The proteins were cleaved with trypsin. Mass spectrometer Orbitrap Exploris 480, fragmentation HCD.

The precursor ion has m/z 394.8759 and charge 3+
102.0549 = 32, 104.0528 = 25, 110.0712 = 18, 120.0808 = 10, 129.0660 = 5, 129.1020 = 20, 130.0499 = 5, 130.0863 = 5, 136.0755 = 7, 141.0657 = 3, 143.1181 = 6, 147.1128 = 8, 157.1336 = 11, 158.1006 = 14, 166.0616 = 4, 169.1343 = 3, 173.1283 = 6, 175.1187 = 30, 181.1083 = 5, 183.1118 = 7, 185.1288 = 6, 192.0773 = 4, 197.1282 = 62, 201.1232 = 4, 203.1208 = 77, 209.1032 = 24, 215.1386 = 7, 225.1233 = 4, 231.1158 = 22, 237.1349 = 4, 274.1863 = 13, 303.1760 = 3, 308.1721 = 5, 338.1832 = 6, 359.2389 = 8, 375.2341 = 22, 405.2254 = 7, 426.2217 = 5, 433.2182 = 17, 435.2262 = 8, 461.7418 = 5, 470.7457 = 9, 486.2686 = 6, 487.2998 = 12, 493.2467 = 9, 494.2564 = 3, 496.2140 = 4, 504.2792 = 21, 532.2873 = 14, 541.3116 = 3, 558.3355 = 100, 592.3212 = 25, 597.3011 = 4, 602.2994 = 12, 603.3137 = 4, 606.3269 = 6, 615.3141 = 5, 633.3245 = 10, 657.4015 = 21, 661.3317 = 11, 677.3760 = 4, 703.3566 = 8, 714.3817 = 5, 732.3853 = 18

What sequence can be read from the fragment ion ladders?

Charge 3+ and m/z 394.8759 put the neutral mass of the precursor at 1181.606 Da.

y series, read from the C-terminus, beginning at water plus a proton (19.018):
y1 175.1187: +156.1009 = R
y2 274.1863: +99.0676 = V
y3 375.2341: +101.0478 = T
y4 504.2792: +129.0451 = E
y5 633.3245: +129.0453 = E
y6 732.3853: +99.0608 = V
From the last y ion to the whole peptide (MH+): 450.23 = residues not identified by this step

Putting the steps together: [450.23 Da]VEETVR. This is not a full sequence.

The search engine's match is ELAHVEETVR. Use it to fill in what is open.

ELAH weighs 450.223, for the gap of 450.23.
Whole peptide: calculated 1181.604 Da, measured 1181.606.

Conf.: 0.99
Assignments: {"y1": 175.12, "y2": 274.19, "y3": 375.23, "y4": 504.28, "y5": 633.32, "y6": 732.39, "y7++": 435.23, "y8++": 470.75, "y4-H2O": 486.27, "y5-H2O": 615.31, "y6-H2O": 714.38, "y7-H2O++": 426.22, "y8-H2O++": 461.74, "b2-H2O": 225.12, "b4-H2O": 433.22, "b5-H2O": 532.29, "b6-H2O": 661.33, "a1": 102.05, "a2": 215.14, "internal AHV": 308.17, "immonium H": 110.07}